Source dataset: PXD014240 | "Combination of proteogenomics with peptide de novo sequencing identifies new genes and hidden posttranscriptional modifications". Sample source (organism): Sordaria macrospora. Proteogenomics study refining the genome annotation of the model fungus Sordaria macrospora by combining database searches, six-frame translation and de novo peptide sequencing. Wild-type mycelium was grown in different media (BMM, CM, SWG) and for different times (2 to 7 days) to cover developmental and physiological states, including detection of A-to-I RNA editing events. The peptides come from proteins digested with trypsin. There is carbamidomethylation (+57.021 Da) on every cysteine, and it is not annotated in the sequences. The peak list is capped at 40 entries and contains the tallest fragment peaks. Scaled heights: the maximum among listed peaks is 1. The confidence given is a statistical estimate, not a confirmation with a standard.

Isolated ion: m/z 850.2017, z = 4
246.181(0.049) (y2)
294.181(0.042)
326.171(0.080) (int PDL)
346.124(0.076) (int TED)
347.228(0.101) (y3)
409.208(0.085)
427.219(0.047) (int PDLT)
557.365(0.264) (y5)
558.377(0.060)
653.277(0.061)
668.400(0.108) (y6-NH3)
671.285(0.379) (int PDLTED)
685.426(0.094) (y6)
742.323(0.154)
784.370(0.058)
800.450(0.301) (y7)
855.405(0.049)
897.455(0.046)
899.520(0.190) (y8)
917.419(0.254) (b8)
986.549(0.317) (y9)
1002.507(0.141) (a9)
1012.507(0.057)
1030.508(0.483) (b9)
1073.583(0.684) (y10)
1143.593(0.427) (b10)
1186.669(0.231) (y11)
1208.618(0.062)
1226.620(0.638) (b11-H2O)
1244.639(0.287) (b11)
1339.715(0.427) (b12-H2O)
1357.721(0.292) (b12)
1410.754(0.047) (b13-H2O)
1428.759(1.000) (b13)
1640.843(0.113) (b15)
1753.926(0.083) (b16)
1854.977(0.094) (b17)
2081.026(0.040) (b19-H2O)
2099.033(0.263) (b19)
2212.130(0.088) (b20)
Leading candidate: HTAEHLNNLITLAPDLTEDLLSSVDQPLTVK
Chance of being right: 99%
Close rivals: nothing close
Mods: none | Monoisotopic mass: 3396.7777 Da | Precursor mass error: +0.0 ppm | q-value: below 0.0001 | Source protein: F-actin-capping protein subunit beta (SMACR_05175, A0A8S8ZTX3) | Order taken from the database: H1-N8, P14-D15, E18-D19, P27-L28, V30-K31